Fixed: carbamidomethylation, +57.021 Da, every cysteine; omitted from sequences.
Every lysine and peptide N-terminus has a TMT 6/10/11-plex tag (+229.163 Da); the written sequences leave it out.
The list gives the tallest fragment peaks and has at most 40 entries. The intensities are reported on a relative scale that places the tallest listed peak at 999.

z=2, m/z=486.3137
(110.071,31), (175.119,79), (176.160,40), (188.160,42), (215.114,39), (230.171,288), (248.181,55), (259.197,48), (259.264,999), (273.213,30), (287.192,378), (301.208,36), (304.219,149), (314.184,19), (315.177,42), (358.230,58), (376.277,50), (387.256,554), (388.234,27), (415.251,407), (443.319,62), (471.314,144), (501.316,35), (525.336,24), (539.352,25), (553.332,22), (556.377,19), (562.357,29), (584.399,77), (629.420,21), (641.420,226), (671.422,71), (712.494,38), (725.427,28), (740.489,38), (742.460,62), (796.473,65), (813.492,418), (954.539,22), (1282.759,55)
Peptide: AGILGVGR (confident)
Modified residues: only the fixed ones | Elemental formula: C40[13C]4H79N12[15N]O11 | Calculated mass: 970.6127 Da | Error: +0.2 ppm | Intensity explained: 26% | Bonds covered: 7 of 7 | Protein match: Beta-ketoacyl-[acyl-carrier-protein] synthase III 1 (fabHA, O34746) | Organism: Bacillus subtilis
Identified fragments: 175.12 is y1, 215.11 is y2-NH3, 230.17 is whole tag, 273.21 is a1, 301.21 is b1, 314.18 is y3-NH3, 358.23 is b2, 388.23 is y4, 443.32 is a3, 471.31 is b3, 501.32 is y5, 584.40 is b4, 641.42 is b5, 671.42 is y7, 712.49 is a6, 740.49 is b6

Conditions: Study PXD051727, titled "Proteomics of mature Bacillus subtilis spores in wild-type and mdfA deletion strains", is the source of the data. organism=Bacillus subtilis PY79. Sample details: strain: PY79; material: mature spores; extract: high pH reversed-phase peptide fraction; fraction: 7. Cleavage enzyme: trypsin. Spectra were acquired on Orbitrap Fusion.